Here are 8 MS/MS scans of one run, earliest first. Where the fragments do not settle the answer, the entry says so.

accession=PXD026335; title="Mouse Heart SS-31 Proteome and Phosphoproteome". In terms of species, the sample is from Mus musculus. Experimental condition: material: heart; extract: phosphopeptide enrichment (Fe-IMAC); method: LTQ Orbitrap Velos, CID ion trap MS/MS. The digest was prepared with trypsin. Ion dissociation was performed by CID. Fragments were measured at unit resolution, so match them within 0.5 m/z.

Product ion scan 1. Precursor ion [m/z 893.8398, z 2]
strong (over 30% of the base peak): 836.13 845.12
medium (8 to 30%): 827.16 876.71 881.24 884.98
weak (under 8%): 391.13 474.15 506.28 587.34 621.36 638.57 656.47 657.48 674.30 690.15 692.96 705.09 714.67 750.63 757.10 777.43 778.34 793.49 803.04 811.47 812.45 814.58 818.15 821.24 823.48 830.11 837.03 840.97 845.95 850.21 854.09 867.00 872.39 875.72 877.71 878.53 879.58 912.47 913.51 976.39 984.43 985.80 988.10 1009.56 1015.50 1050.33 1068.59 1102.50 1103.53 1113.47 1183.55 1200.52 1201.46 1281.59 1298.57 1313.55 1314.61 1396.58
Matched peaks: 506.28 -> y4, 621.36 -> y5, 976.39 -> y8, 1113.47 -> y9, 1200.52 -> y10, 1313.55 -> y11, 811.47 -> b8, 912.47 -> b9, 1281.59 -> b12, 1396.58 -> b13, 777.43 -> y7-H3PO4, 878.53 -> y8-H3PO4, 1015.50 -> y9-H3PO4, 1102.50 -> y10-H3PO4, 1068.59 -> b11-H3PO4, 1183.55 -> b12-H3PO4, 1298.57 -> b13-H3PO4, 845.12 -> prec-H3PO4^2, 884.98 -> prec-H2O^2, 778.34 -> y7-H3PO4 M+1, 812.45 -> b8 M+1, 913.51 -> b9 M+1, 1103.53 -> y10-H3PO4 M+1, 1201.46 -> y10 M+1, 1314.61 -> y11 M+1
Matches:
#1 TGEADLSHTSS(+79.97)DDESR (possible, 60%)
#2 TGEADLSHTS(+79.97)SDDESR (possible, 40%)
The site of the modification is ambiguous.

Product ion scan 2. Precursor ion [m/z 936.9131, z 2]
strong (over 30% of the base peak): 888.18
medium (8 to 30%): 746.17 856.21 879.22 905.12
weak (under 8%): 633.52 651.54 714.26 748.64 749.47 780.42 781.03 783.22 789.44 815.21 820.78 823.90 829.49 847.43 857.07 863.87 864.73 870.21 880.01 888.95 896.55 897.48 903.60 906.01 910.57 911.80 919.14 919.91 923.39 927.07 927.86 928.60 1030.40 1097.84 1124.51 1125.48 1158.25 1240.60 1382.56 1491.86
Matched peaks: 633.52 -> y6, 1124.51 -> y11, 746.17 -> y14^2, 829.49 -> y15^2, 749.47 -> b6, 780.42 -> y15-H3PO4^2, 820.78 -> y15-H2O^2, 651.54 -> b6-H3PO4, 815.21 -> b16-H3PO4^2, 888.18 -> prec-H3PO4^2, 1125.48 -> y11 M+1
Matches:
#1 SQS(+79.97)PLRGGM(+15.99)TEAAQTDK (probable, 85%)

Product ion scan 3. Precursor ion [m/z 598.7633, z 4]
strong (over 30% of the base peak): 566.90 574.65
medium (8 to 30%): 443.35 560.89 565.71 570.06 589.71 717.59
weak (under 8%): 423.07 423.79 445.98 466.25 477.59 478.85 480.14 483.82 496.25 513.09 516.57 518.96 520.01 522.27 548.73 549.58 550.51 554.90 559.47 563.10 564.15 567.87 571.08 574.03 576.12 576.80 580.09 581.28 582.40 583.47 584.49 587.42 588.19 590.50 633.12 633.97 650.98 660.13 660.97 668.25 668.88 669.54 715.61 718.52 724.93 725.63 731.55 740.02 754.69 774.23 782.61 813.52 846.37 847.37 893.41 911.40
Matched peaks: 496.25 -> y4, 633.97 -> y11^2, 717.59 -> y12^2, 846.37 -> b8, 566.90 -> b15^3, 782.61 -> y14-H3PO4^2, 565.71 -> b11-H3PO4^2, 560.89 -> b15-H2O^3 or b15-NH3^3, 574.65 -> prec-H3PO4^4, 847.37 -> b8 M+1
Matches:
#1 ASRGDDEDIS(+79.97)TEFGHKAPSHR (likely, 75%)
#2 ASRGDDEDIST(+79.97)EFGHKAPSHR (unlikely, 10%)
#3 ASRGDDEDISTEFGHKAPS(+79.97)HR (unlikely, 10%)
The site of the modification is ambiguous.

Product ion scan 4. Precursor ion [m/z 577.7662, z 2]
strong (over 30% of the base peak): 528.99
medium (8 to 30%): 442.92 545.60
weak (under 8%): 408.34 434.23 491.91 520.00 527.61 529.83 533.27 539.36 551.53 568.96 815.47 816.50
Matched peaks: 434.23 -> y4, 815.47 -> y7, 408.34 -> y7^2, 491.91 -> y8^2, 442.92 -> y8-H3PO4^2, 528.99 -> prec-H3PO4^2, 568.96 -> prec-H2O^2, 816.50 -> y7 M+1
Matches:
#1 TAS(+79.97)PHFTVSK (probable, 90%)

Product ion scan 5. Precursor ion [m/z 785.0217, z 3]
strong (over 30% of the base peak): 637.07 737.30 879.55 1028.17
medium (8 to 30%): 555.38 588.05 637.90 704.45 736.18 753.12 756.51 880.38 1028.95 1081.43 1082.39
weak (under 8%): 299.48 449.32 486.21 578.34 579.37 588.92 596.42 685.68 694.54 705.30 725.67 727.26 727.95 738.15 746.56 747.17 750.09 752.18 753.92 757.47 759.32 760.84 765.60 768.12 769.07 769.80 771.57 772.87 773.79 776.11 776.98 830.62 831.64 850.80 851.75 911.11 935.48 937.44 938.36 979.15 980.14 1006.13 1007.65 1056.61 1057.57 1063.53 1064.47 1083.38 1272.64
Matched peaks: 555.38 -> y5, 1272.64 -> y11, 637.07 -> y11^2, 694.54 -> y12^2, 879.55 -> y16^2, 1028.17 -> y19^2, 737.30 -> y21^3, 596.42 -> b7, 1081.43 -> b12, 588.05 -> y11-H3PO4^2, 830.62 -> y16-H3PO4^2, 979.15 -> y19-H3PO4^2, 1007.65 -> y20-H3PO4^2, 449.32 -> b6-H2O, 578.34 -> b7-H2O, 1063.53 -> b12-H2O, 704.45 -> y6-H2O or y21-H3PO4^3, 1064.47 -> b12-H2O M+1, 1082.39 -> b12 M+1
Matches:
#1 SGPGPAEPGSEDPPLSRS(+79.97)PGPER (probable, 90%)
#2 SGPGPAEPGSEDPPLS(+79.97)RSPGPER (unlikely, 5%)
The site of the modification is ambiguous.

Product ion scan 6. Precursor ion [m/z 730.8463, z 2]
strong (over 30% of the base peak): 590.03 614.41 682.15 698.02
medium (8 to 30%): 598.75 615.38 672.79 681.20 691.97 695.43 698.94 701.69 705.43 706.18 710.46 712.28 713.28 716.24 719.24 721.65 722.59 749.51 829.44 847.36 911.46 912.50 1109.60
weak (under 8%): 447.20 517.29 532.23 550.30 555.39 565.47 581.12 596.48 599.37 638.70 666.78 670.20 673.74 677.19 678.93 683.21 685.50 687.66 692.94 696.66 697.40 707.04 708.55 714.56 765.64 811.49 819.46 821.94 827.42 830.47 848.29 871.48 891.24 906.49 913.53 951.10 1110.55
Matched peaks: 517.29 -> y4, 614.41 -> y5, 911.46 -> y8, 1109.60 -> y10, 550.30 -> b5, 847.36 -> b8, 710.46 -> y6-NH3, 590.03 -> y11-H3PO4^2, 532.23 -> b5-H2O, 716.24 -> b7-H2O, 749.51 -> b8-H3PO4, 829.44 -> b8-H2O, 682.15 -> prec-H3PO4^2, 721.65 -> prec-H2O^2, 615.38 -> y5 M+1, 830.47 -> b8-H2O M+1, 912.50 -> y8 M+1
Matches:
#1 SPS(+79.97)PTPSLPPSWK (probable, 85%)
#2 S(+79.97)PSPTPSLPPSWK (unlikely, 15%)
The site of the modification is ambiguous.

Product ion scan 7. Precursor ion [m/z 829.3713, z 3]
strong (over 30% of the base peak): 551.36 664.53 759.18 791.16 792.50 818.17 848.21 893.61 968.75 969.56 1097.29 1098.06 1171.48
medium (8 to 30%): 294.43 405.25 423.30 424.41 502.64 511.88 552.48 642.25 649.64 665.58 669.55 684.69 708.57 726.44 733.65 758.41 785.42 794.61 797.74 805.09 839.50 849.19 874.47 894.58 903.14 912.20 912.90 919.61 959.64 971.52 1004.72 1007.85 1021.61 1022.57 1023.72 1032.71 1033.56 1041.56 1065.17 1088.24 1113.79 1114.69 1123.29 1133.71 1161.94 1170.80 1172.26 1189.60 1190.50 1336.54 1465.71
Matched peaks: 294.43 -> y2, 423.30 -> y3, 551.36 -> y4, 664.53 -> y5, 792.50 -> y6, 893.61 -> y7, 1021.61 -> y8, 649.64 -> y10^2, 758.41 -> y12^2, 971.52 -> b9, 1189.60 -> b11, 1336.54 -> b12, 1465.71 -> b13, 733.65 -> b13^2, 797.74 -> b14^2, 848.21 -> b15^2, 912.20 -> b16^2, 968.75 -> b17^2, 1032.71 -> b18^2, 1097.29 -> b19^2, 1170.80 -> b20^2, 1133.71 -> y9-NH3, 1113.79 -> y19-H2O^2, 726.44 -> b8-H3PO4, 684.69 -> b13-H3PO4^2, 903.14 -> b16-H2O^2, 919.61 -> b17-H3PO4^2, 959.64 -> b17-H2O^2, 1023.72 -> b18-H2O^2, 1088.24 -> b19-H2O^2, 552.48 -> y4 M+1, 665.58 -> y5 M+1, 1022.57 -> y8 M+1, 1190.50 -> b11 M+1
Matches:
#1 IEGGSS(+79.97)NVFSMFEQTQIQEFK (possible, 50%)
#2 IEGGS(+79.97)SNVFSMFEQTQIQEFK (possible, 45%)
The site of the modification is ambiguous.

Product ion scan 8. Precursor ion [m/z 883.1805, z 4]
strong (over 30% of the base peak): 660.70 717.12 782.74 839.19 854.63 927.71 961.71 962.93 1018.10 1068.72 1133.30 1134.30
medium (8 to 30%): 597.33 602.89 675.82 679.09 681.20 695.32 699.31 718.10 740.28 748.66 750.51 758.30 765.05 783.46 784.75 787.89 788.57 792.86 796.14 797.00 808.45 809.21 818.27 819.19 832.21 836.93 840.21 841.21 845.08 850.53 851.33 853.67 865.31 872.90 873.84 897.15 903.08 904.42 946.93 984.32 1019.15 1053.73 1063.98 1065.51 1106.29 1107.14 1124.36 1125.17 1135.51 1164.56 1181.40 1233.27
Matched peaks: 660.70 -> y13^2, 717.12 -> y14^2, 782.74 -> y15^2, 839.19 -> y16^2, 904.42 -> y17^2, 961.71 -> y18^2, 1018.10 -> y19^2, 1068.72 -> y20^2, 1133.30 -> y21^2, 1233.27 -> y23^2, 695.32 -> b6, 808.45 -> b7, 1065.51 -> b9, 927.71 -> b16^2, 1106.29 -> b19^2, 865.31 -> y9 or y24^3
Matches:
#1 AAS(+79.97)QQEIEQSIETLNMLMLDLEPASAAAPLHK (probable, 90%)